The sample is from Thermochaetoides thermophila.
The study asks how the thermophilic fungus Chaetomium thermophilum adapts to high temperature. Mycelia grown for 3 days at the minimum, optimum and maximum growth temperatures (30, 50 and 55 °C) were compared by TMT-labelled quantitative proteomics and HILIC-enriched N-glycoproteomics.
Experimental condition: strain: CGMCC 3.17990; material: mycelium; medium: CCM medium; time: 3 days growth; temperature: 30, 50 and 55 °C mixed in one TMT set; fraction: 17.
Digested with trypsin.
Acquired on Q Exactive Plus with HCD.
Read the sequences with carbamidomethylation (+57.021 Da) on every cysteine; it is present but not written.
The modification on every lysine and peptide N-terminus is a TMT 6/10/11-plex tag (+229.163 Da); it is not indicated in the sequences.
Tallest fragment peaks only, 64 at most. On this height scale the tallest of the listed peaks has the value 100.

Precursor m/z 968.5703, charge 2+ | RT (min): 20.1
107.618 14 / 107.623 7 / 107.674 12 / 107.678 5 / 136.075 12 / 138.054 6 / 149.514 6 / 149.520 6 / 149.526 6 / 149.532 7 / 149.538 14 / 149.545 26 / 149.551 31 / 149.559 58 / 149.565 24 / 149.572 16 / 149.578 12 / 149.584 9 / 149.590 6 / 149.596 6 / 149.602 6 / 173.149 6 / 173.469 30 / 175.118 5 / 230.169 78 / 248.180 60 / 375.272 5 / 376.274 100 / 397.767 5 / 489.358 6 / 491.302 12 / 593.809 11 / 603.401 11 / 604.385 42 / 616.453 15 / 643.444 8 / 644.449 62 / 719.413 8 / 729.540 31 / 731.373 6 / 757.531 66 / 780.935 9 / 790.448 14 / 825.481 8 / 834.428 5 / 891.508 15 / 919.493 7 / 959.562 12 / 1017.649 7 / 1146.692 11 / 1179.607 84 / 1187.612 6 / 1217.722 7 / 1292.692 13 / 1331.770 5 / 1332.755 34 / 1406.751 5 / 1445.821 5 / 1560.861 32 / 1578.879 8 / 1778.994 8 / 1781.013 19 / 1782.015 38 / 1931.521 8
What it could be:
1. GKIPYEADLDK | confident
PTMs: only the fixed ones | Elemental formula: C80[13C]12H149N16[15N]3O25 | Precursor mass error: -1.3 ppm | Intensity explained: 55% | Backbone bonds with an ion: 9 of 10 | Protein: 2-nitropropane dioxygenase-like protein (CTHT_0038630, G0S8M6) | Organism: Chaetomium thermophilum | Stretches of unproven order: P4-Y5
Matched peaks: 136.075 = Imm-Y, 230.169 = cleaved tag, 376.274 = y1, 491.302 = y2, 604.385 = y3, 616.453 = a2, 644.449 = b2, 719.413 = y4, 729.540 = a3, 757.531 = b3, 780.935 = b10++, 790.448 = y5, 825.481 = y10++, 919.493 = y6, 959.562 = precursor-H2O++, 1017.649 = b5, 1146.692 = b6, 1179.607 = y8, 1217.722 = b7, 1292.692 = y9, 1332.755 = b8, 1560.861 = b10